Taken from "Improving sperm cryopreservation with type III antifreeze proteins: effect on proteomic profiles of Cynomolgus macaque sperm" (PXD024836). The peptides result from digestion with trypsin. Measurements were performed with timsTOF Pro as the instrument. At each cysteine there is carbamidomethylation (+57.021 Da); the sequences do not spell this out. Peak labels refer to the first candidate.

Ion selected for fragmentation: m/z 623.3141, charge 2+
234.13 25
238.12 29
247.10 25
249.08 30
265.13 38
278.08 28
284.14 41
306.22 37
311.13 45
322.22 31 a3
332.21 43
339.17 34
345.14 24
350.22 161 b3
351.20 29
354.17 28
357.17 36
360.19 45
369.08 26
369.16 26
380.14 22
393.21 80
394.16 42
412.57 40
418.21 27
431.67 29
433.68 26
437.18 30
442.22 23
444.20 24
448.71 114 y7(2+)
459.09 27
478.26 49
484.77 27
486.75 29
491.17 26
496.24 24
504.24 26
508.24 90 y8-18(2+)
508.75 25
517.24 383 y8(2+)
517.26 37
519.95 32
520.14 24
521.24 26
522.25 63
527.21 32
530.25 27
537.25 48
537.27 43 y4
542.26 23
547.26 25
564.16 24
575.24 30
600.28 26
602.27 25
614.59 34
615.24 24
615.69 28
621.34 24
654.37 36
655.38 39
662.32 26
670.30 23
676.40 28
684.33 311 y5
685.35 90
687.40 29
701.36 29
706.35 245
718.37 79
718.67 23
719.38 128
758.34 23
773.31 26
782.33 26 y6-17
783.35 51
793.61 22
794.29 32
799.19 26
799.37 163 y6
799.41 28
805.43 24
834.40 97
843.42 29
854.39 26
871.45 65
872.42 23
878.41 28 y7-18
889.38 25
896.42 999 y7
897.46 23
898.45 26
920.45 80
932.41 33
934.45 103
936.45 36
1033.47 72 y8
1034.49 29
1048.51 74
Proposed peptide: LVHPDFFSQR
Reliability: 0.99
Mods: none
Formula: C58H84N16O15
Error: -13.3 ppm
Explained intensity: 42%
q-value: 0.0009
Precursor neutral mass: 1244.614 Da
Residues whose order the peaks leave open: L1-V2, F7-R10